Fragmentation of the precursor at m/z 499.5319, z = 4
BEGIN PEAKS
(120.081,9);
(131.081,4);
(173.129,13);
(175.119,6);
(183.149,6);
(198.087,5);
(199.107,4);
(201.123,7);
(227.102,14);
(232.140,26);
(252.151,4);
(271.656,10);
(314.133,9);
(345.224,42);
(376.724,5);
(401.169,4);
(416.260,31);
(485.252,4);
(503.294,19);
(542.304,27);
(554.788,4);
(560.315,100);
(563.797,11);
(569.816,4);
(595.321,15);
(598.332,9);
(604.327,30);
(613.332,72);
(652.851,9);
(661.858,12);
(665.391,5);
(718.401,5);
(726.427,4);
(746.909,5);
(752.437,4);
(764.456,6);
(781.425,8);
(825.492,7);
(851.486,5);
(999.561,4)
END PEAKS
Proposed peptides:
* SIFHLKVPESSPIGSAIGR (99%)
Modified residues: none | Formula: C90H147N25O26 | Error: +1.8 ppm | Explained intensity: 89% | Bond coverage: 14 of 18
Peak annotations: 175.119: y1; 232.140: y2; 345.224: y3; 416.260: y4; 503.294: y5; 252.151: y5++; 560.315: y6; 201.123: b2; 485.252: b4; 598.332: b5; 726.427: b6; 825.492: b7; 569.816: b10++; 613.332: b11++; 661.858: b12++; 718.401: b13++; 746.909: b14++; 542.304: y6-H2O; 271.656: y6-H2O++; 752.437: y8-H2O; 376.724: y8-H2O++; 604.327: b11-H2O++; 652.851: b12-H2O++; 781.425: b15-H2O++; 173.129: a2; 199.107: PE-CO internal; 227.102: PE internal; 314.133: PES internal; 401.169: PESS internal; 120.081: immonium F

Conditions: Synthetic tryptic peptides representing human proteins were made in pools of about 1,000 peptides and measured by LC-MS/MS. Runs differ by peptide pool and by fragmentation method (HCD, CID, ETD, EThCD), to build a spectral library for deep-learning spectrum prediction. Peptides were fragmented with HCD and the spectra were recorded on Orbitrap Fusion ETD. Material: synthetic peptides.